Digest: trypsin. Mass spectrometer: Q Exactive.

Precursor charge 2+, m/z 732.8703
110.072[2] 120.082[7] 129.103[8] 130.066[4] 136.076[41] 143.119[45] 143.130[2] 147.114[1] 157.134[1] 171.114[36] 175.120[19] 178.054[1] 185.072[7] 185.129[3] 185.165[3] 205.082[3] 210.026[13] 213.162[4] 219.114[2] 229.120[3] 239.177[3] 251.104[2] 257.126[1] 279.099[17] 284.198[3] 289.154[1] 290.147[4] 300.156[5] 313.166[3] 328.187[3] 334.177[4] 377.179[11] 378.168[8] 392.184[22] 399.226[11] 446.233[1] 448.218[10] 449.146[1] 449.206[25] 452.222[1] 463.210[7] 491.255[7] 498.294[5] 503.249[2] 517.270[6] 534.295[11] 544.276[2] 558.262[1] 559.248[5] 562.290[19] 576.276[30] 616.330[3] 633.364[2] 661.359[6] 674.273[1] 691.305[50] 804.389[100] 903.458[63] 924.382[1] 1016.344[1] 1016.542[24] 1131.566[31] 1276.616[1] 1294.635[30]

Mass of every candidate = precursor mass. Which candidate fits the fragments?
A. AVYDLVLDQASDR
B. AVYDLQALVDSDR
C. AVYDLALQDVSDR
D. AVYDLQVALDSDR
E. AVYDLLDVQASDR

Option A, AVYDLVLDQASDR. The b and y ions that match come to 16 for A, 12 for B, 12 for C, 12 for D and 14 for E.

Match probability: 99%
Matched peaks:
136.08  Y immonium
143.12  a2
171.11  b2
175.12  y1
185.17  int(LV-28)
213.16  int(LV)
229.12  int(DL)
251.10  int(YD-28)
279.10  int(YD)
290.15  y2
328.19  int(DLV)
334.18  b3
377.18  y3
378.17  int(VYD)
392.18  int(YDL)
448.22  y4
449.21  b4
491.26  int(VYDL)
534.30  a5
544.28  b5-18
558.26  y5-18
559.25  y5-17
562.29  b5
576.28  y5
633.36  a6
661.36  b6
674.27  y6-17
691.31  y6
804.39  y7
903.46  y8
1016.54  y9
1131.57  y10
1276.62  y11-18
1294.64  y11